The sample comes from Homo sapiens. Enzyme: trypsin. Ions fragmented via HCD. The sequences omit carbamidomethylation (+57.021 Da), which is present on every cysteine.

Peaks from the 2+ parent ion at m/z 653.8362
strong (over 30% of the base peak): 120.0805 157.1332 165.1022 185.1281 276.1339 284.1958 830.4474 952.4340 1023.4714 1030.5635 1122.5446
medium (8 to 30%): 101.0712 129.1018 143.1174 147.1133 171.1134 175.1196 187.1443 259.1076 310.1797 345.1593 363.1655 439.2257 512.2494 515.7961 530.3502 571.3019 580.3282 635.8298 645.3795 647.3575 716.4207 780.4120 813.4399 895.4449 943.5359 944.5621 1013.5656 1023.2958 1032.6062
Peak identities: y1 = 175.12; y4 = 530.35; y5 = 645.38; y7 = 830.45; y8 = 943.54; y9 = 1030.56; b2 = 276.13; b3 = 363.17; y10-17(2+) = 571.30; b2-17 = 259.11; b3-18 = 345.16; Q immonium = 101.07; F immonium = 120.08
Match: FQSLNADINKR via the M+1 peak (confidence 0.90)
Mods: none | Monoisotopic mass: 1304.6837 Da | Matched intensity: 36% | Bond coverage: 6 of 10 | Order not shown by the fragments: F1-Q2, N5-A6, I8-K10